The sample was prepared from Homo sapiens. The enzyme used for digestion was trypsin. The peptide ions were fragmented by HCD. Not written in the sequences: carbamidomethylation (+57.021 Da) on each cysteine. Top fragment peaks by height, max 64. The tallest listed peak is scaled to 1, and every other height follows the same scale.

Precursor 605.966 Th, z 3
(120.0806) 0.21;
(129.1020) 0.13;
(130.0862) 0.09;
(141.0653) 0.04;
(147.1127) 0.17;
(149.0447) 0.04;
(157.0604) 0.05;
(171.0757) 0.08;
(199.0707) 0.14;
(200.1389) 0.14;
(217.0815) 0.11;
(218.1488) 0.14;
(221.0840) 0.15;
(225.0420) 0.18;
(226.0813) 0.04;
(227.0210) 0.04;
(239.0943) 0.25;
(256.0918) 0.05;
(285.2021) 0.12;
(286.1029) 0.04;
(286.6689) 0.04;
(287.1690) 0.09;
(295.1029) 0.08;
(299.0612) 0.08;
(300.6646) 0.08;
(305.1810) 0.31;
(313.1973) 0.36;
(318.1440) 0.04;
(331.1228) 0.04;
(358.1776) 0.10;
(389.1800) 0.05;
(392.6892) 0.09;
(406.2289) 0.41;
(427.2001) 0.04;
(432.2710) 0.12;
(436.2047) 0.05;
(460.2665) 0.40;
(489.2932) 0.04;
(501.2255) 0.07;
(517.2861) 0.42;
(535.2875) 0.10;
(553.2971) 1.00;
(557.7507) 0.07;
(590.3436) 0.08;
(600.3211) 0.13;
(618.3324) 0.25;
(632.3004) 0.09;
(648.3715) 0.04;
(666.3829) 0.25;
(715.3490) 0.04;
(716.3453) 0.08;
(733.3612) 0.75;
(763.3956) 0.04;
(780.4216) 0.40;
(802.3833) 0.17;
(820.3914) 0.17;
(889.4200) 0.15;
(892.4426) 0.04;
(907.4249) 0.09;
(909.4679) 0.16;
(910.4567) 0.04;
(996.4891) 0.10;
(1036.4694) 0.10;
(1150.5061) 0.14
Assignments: 147.1127 is y1+; 218.1488 is y2+; 305.1810 is y3+; 406.2289 is y4+; 553.2971 is y5+; 666.3829 is y6+; 780.4216 is y7+; 909.4679 is y8+; 996.4891 is y9+; 313.1973 is b3+; 460.2665 is b4+; 517.2861 is b5+; 618.3324 is b6+; 733.3612 is b7+; 820.3914 is b8+; 907.4249 is b9+; 1036.4694 is b10+; 1150.5061 is b11+; 632.3004 is b12++; 129.1020 is y1-H2O+; 130.0862 is y1-NH3+; 200.1389 is y2-H2O+; 287.1690 is y3-H2O+; 535.2875 is y5-H2O+; 648.3715 is y6-H2O+; 763.3956 is y7-NH3+; 892.4426 is y8-NH3+; 600.3211 is b6-H2O+; 300.6646 is b6-H2O++; 715.3490 is b7-H2O+; 358.1776 is b7-H2O++; 802.3833 is b8-H2O+; 889.4200 is b9-H2O+; 285.2021 is a3+; 432.2710 is a4+; 489.2932 is a5+; 590.3436 is a6+; 199.0707 is int TD-H2O; 217.0815 is int TD; 331.1228 is int SEN; 120.0806 is imm. F
Proposed peptides:
1. RGVFGTDSSENIFTSAK (confidence 99%)
Modifications: none | Chemical formula: C78H122N22O28 | Cleavages seen: 14 of 16 | Neutral mass: 1814.876 Da | Order not fixed by the main ion series: R1-V3